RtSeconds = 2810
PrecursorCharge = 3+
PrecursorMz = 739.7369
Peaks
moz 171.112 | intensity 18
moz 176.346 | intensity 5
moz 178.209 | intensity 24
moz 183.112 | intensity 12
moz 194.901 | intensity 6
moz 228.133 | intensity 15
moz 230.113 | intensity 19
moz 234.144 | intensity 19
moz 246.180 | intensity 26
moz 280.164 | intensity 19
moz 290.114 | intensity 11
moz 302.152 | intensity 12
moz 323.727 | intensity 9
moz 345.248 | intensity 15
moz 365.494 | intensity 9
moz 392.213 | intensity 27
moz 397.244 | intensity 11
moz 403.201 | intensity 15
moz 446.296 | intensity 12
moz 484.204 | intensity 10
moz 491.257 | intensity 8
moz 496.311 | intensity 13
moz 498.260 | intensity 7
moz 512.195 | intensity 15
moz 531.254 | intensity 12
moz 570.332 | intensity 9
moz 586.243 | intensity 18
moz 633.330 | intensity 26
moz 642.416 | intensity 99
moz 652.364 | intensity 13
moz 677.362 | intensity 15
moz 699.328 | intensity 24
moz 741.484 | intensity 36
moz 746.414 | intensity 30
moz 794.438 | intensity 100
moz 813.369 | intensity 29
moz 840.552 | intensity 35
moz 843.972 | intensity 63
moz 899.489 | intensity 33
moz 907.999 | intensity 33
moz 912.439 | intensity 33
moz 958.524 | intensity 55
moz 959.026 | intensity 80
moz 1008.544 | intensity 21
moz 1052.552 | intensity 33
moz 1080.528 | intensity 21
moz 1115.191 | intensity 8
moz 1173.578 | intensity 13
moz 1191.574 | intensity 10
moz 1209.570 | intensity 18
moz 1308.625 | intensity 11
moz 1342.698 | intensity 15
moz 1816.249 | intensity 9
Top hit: LGMTQVFDENNKVVPVTVVK (prob. 99%)
Mods: none
Calculated mass: 2216.1875 Da
Precursor error: +0.6 ppm
Matched intensity: 60%
From protein: Large ribosomal subunit protein uL3 (rplC, A0QSD1)
Organism: Mycolicibacterium smegmatis
Fragment ions:
b2: 171.112
internal QV: 228.133
internal TQ: 230.113
y2: 246.180
internal GMT: 290.114
b3: 302.152
y3: 345.248
internal VPVT: 397.244
b4: 403.201
y4: 446.296
internal PVTVV: 496.311
b5: 531.254
y6: 642.416
y7: 741.484
y14^2+: 794.438
y8: 840.552
y15^2+: 843.972
y16-NH3^2+: 899.489
y16^2+: 907.999
y17^2+: 958.524
y17^2+ iso1: 959.026
y19^2+: 1052.552

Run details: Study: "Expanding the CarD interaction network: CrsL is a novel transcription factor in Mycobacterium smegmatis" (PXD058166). This one is from Mycolicibacterium smegmatis. Sample conditions: material: cells; genotype: ApeB-FLAG; treatment: anhydrotetracycline induction; dose: 10 ng/mL anhydrotetracycline; time: stationary phase (24 h); medium: Middlebrook 7H9 with 0.2% glycerol and 0.05% Tween 80; extract: anti-FLAG immunoprecipitation eluate. The protease used was trypsin. Spectra were recorded on Orbitrap Fusion Lumos using HCD fragmentation.